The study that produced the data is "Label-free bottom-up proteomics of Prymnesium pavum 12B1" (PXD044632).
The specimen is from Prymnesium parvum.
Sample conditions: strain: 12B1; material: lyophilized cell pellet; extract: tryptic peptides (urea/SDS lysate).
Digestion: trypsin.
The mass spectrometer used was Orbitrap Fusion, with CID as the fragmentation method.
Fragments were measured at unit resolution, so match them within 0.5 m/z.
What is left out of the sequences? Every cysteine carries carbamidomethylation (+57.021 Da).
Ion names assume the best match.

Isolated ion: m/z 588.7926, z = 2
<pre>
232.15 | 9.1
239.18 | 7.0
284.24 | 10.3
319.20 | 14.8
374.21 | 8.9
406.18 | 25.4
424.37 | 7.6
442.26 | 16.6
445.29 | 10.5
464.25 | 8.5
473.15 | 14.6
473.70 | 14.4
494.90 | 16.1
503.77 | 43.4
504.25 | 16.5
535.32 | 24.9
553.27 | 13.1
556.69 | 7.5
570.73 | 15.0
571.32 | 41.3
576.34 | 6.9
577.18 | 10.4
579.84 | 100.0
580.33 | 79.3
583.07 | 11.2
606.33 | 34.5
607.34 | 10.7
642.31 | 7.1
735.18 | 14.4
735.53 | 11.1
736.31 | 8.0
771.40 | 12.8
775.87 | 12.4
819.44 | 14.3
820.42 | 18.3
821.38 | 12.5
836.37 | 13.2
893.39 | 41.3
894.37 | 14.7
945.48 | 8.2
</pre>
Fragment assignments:
579.84: precursor-H2O^2
503.77: y10^2
893.39: y9
571.32: b6
606.33: y6
406.18: y4
535.32: y5
442.26: b5
494.90: y10-H2O^2
319.20: y3
894.37: y9 13C
735.18: y7
836.37: y8
553.27: b6-H2O
771.40: b8
607.34: y6 13C
284.24: b3
232.15: y2
945.48: b10
424.37: b5-H2O
642.31: b7
Peptide matches:
* GLLGTEAESSGR | high
Modifications: none; Chemical formula: C47H81N15O20; Theoretical neutral mass: 1175.5782 Da; Backbone bonds with an ion: 9 of 11; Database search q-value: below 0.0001; Organism: Prymnesium parvum; Neutral mass: 1175.571 Da; Order not shown by the fragments: G1-L2, G11-R12